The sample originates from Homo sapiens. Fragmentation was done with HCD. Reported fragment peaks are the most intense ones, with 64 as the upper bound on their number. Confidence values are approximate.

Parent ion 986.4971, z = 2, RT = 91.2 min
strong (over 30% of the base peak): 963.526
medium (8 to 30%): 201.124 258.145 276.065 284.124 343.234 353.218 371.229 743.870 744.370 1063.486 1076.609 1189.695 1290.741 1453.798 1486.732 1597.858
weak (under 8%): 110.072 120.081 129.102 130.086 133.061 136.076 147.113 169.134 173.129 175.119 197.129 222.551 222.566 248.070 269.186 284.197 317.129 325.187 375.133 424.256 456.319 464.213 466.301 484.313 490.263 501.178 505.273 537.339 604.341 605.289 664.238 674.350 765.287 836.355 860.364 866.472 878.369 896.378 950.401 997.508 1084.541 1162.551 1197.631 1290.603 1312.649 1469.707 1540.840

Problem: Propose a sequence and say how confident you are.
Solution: DC[Carbamidomethyl]VGSYTLIPYVVTATGR (confidence 99%)

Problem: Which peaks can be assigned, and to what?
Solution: 136.08 imm. Y; 173.13 internal-VT-CO; 175.12 y1; 201.12 internal-VT; 248.07 a2; 276.07 b2; 317.13 internal-C[Carbamidomethyl]VG; 371.23 internal-VVTA; 375.13 b3; 501.18 b5-H2O; 505.27 y5; 604.34 y6; 664.24 b6-H2O; 765.29 b7-H2O; 866.47 y8; 878.37 b8-H2O; 896.38 b8; 963.53 y9; 1076.61 y10; 1189.70 y11; 1290.74 y12; 1453.80 y13; 1540.84 y14; 1597.86 y15